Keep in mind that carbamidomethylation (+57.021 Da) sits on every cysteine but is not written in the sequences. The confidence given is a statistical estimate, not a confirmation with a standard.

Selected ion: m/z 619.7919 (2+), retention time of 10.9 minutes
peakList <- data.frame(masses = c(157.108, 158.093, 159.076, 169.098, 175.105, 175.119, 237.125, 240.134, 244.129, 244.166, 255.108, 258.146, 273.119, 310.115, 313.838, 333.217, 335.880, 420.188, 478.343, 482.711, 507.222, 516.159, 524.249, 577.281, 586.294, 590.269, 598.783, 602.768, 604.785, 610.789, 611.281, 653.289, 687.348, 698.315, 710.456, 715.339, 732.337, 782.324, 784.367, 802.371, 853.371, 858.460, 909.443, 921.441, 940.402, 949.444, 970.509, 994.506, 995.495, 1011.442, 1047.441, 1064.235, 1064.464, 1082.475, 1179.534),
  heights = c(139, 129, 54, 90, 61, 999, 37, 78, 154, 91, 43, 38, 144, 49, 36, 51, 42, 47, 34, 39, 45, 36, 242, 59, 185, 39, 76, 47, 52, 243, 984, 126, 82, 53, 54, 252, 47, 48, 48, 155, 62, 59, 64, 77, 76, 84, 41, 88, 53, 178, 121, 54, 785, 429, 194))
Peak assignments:
y1 175.12
y4 524.25
y5 653.29
y6 782.32
y7 853.37
y8 940.40
y9 1011.44
y10 1082.48
b6 586.29
b7 715.34
b8 802.37
b9 949.44
b10 1064.46
y1-H2O 157.11
y1-NH3 158.09
y2-NH3 273.12
y3-NH3 420.19
y4-NH3 507.22
b7-NH3 698.32
b8-H2O 784.37
b10-NH3 1047.44
a7 687.35
a9 921.44
precursor-H2O++ 610.79
precursor-NH3++ 611.28
int AS 159.08
Proposed peptide: RAASAEESFDR 99%
Mods: none
Chemical formula: C50H79N17O20
Calculated mass: 1237.5687 Da
Mass error: +0.4 ppm
Explained intensity: 76%
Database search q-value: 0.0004
Neutral mass: 1237.569 Da

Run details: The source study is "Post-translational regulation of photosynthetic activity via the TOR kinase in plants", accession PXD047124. Taxonomy: Nicotiana benthamiana. Digested with trypsin. MS/MS on Q Exactive, fragmentation by HCD.